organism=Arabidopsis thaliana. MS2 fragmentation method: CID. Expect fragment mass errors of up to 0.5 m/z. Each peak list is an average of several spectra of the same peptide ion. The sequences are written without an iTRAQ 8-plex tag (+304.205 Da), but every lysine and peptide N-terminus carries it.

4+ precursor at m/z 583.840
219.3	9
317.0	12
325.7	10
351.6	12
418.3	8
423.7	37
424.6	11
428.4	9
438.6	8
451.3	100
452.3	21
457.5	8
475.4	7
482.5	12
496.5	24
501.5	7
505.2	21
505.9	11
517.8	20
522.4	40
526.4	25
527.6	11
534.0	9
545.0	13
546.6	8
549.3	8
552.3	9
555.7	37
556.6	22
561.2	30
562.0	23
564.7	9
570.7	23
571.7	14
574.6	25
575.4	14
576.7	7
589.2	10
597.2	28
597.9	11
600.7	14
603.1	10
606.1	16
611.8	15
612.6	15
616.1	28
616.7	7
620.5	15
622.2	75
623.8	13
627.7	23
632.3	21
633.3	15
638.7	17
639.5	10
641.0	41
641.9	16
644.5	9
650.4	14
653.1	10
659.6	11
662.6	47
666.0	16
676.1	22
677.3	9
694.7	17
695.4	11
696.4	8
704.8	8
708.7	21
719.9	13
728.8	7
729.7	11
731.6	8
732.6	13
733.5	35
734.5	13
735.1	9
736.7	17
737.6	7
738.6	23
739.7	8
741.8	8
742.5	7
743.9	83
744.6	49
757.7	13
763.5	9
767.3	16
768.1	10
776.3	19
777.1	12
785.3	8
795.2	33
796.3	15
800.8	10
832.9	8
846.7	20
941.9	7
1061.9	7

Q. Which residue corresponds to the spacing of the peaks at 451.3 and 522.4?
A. The difference is 71.1, which corresponds to alanine (A), residue mass 71.0.

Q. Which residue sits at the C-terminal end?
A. Lysine, written K.

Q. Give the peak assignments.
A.
y_1+ +K	451.3
y_2+ +A	522.4
y_3+ +Q	650.4
y_4+ +L	763.5
y_7++ +ASI	517.8
y_10++ +TTS	662.6
y_11++ +Y	743.9
b_2+ +WE	620.5
b_3+ +L	733.5
b_4+ +I	846.7
b_10++	728.8
b_14++	941.9
b_8-H2O++	641.0
y_1+ isotope	452.3
b_3+ isotope	734.5

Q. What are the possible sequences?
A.
* WELIYTTSASILQAK - 0.99

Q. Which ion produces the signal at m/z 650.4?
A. The peak at m/z 650.4 is the ion y_3+, which here means the last 3 residues (QAK), charge 1+.

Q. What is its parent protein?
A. Probable plastid-lipid-associated protein 4, chloroplastic (PAP4, Q9LU85), residues 125 to 139.